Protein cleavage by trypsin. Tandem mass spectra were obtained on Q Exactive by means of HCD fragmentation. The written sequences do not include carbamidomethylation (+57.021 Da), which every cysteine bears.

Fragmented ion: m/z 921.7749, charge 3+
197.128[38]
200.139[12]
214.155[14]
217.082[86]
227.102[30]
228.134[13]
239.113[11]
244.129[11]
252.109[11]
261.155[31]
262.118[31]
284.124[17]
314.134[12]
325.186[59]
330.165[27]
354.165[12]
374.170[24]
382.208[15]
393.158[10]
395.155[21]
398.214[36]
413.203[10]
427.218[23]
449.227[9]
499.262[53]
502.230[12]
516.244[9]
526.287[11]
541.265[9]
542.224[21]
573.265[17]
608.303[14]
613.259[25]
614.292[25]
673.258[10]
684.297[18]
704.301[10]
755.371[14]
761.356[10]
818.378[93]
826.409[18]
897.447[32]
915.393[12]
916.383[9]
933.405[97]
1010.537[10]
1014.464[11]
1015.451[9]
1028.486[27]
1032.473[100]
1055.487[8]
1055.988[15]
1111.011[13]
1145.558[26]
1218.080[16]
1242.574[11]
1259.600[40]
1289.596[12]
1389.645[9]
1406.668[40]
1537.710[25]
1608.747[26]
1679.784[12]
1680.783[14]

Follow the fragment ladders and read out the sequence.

Given a precursor m/z of 921.7749 and a charge of 3+, the neutral mass equals 2762.303 Da.

Start at 19.018 (water plus a proton) and follow the y series from the C-terminus:
y2 261.155: +242.137 = possibly E + L/I, or K + N (order not shown)
y3 398.214: +137.059 = H
y4 499.262: +101.048 = T
y5 614.292: +115.030 = D
y6 761.356: +147.064 = F
y7 818.378: +57.022 = G
y8 933.405: +115.027 = D
y9 1032.473: +99.068 = V
y10 1145.558: +113.085 = L/I
y11 1259.600: +114.042 = N
y12 1406.668: +147.068 = F
y13 1537.710: +131.042 = M
y14 1608.747: +71.037 = A
y15 1679.784: +71.037 = A
Delta (MH+ - last y): 1083.53 = a gap of unknown composition

Beginning at a proton (1.007), read the b ions from the N-terminus:
b2 217.082: +216.075 = possibly D + T, or E + S (order not shown)
b3 330.165: +113.083 = L/I
b4 427.218: +97.053 = P
b5 526.287: +99.069 = V

Across the two ladders, b 526.287 to the complement of y 1679.784: 558.25 = a gap of unknown composition

Putting the steps together: <gap 216.075>LPV<gap 558.25>AAMFNLVDGFDTH<gap 242.137>. This is not a full sequence. Leu and Ile weigh the same, so both are written L.

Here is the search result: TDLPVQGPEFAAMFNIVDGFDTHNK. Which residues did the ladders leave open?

- TD: calculated 216.075, observed 216.075
- QGPEF: calculated 558.244, observed 558.25
- NK: calculated 242.138, observed 242.137
Its calculated mass is 2762.301 Da, and the precursor gives 2762.303.

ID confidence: secure
Annotation:
PV internal 197.128
VQ-CO internal 200.139
b2 217.082
PE internal 227.102
VQ internal 228.134
TH internal 239.113
y2-NH3 244.129
HN internal 252.109
y2 261.155
FN internal 262.118
GPE internal 284.124
PVQ internal 325.186
b3 330.165
PEF internal 374.170
PVQG internal 382.208
MFN internal 393.158
y3 398.214
b4 427.218
y4 499.262
PEFAA internal 516.244
b5 526.287
PVQGPE internal 608.303
y5 614.292
y6 761.356
y7 818.378
y8-H2O 915.393
y8-NH3 916.383
y8 933.405
y9-H2O 1014.464
y9-NH3 1015.451
y9 1032.473
y19^2 1055.487
y19^2 13C 1055.988
y20-NH3^2 1111.011
y10 1145.558
y11-NH3 1242.574
y11 1259.600
y12-NH3 1389.645
y12 1406.668
y13 1537.710
y14 1608.747
y15 1679.784
y15 13C 1680.783